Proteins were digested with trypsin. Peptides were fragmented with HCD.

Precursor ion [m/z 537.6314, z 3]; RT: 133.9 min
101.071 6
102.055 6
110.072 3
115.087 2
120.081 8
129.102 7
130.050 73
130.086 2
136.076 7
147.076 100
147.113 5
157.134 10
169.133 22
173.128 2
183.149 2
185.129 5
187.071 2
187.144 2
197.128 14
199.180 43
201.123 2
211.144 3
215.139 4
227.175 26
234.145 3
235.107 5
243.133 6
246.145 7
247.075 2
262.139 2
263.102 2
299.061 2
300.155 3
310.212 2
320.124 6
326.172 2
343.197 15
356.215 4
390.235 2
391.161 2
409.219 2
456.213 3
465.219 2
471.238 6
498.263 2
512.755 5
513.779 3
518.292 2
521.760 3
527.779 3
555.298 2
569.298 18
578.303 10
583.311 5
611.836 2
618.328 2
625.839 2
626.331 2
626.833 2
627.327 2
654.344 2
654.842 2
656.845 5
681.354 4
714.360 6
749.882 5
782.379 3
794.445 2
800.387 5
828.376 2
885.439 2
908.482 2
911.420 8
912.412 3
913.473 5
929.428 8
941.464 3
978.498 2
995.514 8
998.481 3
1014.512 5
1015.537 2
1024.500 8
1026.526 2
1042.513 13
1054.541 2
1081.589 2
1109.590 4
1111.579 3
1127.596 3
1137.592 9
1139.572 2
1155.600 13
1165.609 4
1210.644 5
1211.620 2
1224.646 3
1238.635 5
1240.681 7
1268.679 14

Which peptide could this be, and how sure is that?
{"LLEGEENRITIPVQ": 0.99}

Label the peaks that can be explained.
- Q immonium, 101.071
- E immonium, 102.055
- y1-NH3, 130.050
- y1, 147.076
- int(PV-CO), 169.133
- int(IP-CO), 183.149
- int(EG), 187.071
- int(IT-CO), 187.144
- int(PV), 197.128
- a2, 199.180
- int(IP), 211.144
- int(IT), 215.139
- b2, 227.175
- int(LE), 243.133
- y2, 246.145
- int(LEG), 300.155
- int(IPV), 310.212
- y3-NH3, 326.172
- y3, 343.197
- b3, 356.215
- b8 2+, 471.238
- b9 2+, 527.779
- b10-H2O 2+, 569.298
- b10 2+, 578.303
- b11-H2O 2+, 625.839
- b11-NH3 2+, 626.331
- b11-NH3 2+ isotope, 626.833
- a8, 913.473
- b8, 941.464
- b9, 1054.541
- a10, 1127.596
- b10-H2O, 1137.592
- b10, 1155.600
- y11-NH3, 1238.635
- a11, 1240.681
- b11, 1268.679

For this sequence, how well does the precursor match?
A theoretical m/z of 537.6298 puts the error at +3.0 ppm.

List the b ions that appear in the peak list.
b2, b3, b8, b9, b10 and b11.